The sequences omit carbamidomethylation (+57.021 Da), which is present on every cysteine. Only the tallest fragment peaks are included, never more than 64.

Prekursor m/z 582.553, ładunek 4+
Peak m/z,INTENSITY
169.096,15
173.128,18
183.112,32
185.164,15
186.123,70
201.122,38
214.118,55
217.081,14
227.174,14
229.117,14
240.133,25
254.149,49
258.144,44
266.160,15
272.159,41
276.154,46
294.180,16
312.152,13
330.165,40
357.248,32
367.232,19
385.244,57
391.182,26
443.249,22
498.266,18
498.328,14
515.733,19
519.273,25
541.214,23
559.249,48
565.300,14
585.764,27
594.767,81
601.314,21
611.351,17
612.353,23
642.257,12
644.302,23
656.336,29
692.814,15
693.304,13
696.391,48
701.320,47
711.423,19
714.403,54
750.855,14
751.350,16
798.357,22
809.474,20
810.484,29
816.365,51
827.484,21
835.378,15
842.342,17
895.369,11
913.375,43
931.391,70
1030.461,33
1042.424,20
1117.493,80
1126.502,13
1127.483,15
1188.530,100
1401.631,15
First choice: LSAILTDLVNVASVDCHKDEK (confidence 99%)
Modified residues: only the fixed ones | Calculated monoisotopic mass: 2326.1839 Da | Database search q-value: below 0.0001 | Neutral mass: 2326.183 Da
Fragment matches:
173.128: a2+
183.112: b2-H2O+
186.123: internal VN-CO
201.122: b2+
214.118: internal VN
217.081: internal TD
227.174: internal IL
229.117: internal DL
254.149: b3-H2O+
258.144: y2-H2O+
266.160: internal HK
272.159: b3+
276.154: y2+
312.152: internal LTD-H2O
330.165: internal LTD
357.248: a4+
367.232: b4-H2O+
385.244: b4+
391.182: y3+
443.249: internal ILTD
498.328: b5+
515.733: y8++
519.273: y4+
541.214: internal DCHK
559.249: y9++
585.764: y10-H2O++
594.767: y10++
644.302: y11++
656.336: y5+
692.814: y12-NH3++
696.391: b7-H2O+
701.320: y12++
714.403: b7+
750.855: y13++
798.357: y6-H2O+
809.474: b8-H2O+
816.365: y6+
827.484: b8+
913.375: y7-H2O+
931.391: y7+
1030.461: y8+
1117.493: y9+
1188.530: y10+
1401.631: y12+

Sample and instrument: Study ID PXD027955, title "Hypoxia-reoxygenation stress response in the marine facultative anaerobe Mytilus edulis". Derived from Mytilus edulis. Experimental condition: material: digestive gland mitochondria; extract: phosphoprotein enrichment; treatment: hypoxia-reoxygenation (10 min anoxia, 15 min reoxygenation). Proteolysis was carried out with trypsin. Measured on Q Exactive.